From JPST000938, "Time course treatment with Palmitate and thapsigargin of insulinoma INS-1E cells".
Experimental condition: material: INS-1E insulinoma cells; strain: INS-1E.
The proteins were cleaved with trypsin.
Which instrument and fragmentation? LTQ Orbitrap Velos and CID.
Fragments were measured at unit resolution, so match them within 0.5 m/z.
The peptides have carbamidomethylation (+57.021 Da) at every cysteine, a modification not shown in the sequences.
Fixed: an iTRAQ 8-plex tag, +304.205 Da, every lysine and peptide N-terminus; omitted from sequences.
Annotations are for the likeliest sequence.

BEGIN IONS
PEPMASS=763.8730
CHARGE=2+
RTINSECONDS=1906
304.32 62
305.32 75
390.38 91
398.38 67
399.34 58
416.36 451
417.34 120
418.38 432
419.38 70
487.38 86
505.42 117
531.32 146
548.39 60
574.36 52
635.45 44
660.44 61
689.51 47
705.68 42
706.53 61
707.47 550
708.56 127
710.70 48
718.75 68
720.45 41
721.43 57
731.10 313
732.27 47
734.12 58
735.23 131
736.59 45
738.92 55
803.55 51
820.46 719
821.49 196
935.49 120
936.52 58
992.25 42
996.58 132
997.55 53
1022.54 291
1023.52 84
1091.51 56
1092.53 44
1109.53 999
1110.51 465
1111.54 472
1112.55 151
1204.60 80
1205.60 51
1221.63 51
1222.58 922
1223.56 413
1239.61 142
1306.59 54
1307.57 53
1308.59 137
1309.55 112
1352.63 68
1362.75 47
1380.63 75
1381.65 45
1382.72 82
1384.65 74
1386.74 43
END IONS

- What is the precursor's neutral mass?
  Neutral mass: 1525.731 Da; formula: (m/z − 1.00728) × 2.

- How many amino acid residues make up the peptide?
  The peptide has 10 residues.

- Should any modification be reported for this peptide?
  None.

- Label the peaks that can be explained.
  416.36 y3 +QIR | 531.32 y4 +D | 660.44 y5 +E | 820.46 y6 +C | 935.49 y7 +D | 1022.54 y8 +S | 1109.53 y9 +S | 418.38 b1 +L | 505.42 b2 +S | 707.47 b4 +SD | 996.58 b6 +CE | 1111.54 b7 +D | 1239.61 b8 +Q | 1352.63 b9 +I | 398.38 y3-H2O | 1091.51 y9-H2O | 487.38 b2-H2O | 574.36 b3-H2O | 689.51 b4-H2O | 1221.63 b8-H2O | 1222.58 b8-NH3 | 390.38 a1 | 417.34 y3 13C | 419.38 b1 13C | 708.56 b4 13C | 821.49 y6 13C | 936.52 y7 13C | 997.55 b6 13C | 1023.52 y8 13C | 1110.51 y9 13C | 1112.55 b7 13C | 1223.56 b8-NH3 13C

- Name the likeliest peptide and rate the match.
  LSSDCEDQIR
P(correct): 0.99

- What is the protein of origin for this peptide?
  Golgi apparatus protein 1 (Glg1, Q62638, Rattus norvegicus), residues 972 to 981.